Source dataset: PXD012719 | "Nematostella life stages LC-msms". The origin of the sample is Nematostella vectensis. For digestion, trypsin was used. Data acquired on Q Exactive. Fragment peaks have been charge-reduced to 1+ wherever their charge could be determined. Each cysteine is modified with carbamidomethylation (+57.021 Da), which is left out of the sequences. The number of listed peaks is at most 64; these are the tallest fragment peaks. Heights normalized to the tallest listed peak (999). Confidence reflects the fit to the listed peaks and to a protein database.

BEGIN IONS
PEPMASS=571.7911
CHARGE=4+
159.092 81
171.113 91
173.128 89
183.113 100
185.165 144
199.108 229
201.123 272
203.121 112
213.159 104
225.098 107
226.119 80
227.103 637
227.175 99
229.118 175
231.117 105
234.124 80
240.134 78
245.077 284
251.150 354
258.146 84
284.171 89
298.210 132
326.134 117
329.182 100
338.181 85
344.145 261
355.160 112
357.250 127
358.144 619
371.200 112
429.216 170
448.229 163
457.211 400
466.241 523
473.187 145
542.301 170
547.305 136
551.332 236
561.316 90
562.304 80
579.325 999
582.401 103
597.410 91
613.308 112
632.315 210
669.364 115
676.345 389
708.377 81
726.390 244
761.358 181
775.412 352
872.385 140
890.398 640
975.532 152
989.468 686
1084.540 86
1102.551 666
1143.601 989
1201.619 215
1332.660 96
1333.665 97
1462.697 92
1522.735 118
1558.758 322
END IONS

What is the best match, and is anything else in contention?
LHSQLFPEMVLVEENFSHK
Conf.: secure, 99%
Alternatives: none

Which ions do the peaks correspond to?
284.171: y_2 | 371.200: y_3 | 632.315: y_5 | 761.358: y_6 | 890.398: y_7 | 989.468: y_8 | 1102.551: y_9 | 1201.619: y_10 | 1332.660: y_11 | 1558.758: y_13 | 251.150: b_2 | 338.181: b_3 | 466.241: b_4 | 579.325: b_5 | 726.390: b_6 | 872.385: y_7-H2O | 1084.540: y_9-H2O | 448.229: b_4-H2O | 561.316: b_5-H2O | 708.377: b_6-H2O | 551.332: a_5 | 185.165: int VL-CO | 199.108: int PE-CO | 201.123: int VE-CO | 203.121: int MV-CO | 213.159: int VL | 225.098: int HS | 227.103: int PE | 229.118: int VE | 231.117: int MV | 329.182: int SQL | 358.144: int PEM | 457.211: int PEMV | 669.364: int PEMVLV | 1333.665: y_11 isotope

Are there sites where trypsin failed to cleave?
No, none.

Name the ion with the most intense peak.
The annotation at m/z 579.325 is b_5, which stands for the first 5 residues (LHSQL), charge 1+.

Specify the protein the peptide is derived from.
Gamma-glutamyltransferase (NEMVEDRAFT_v1g100407, A7S179), residues 495 to 513.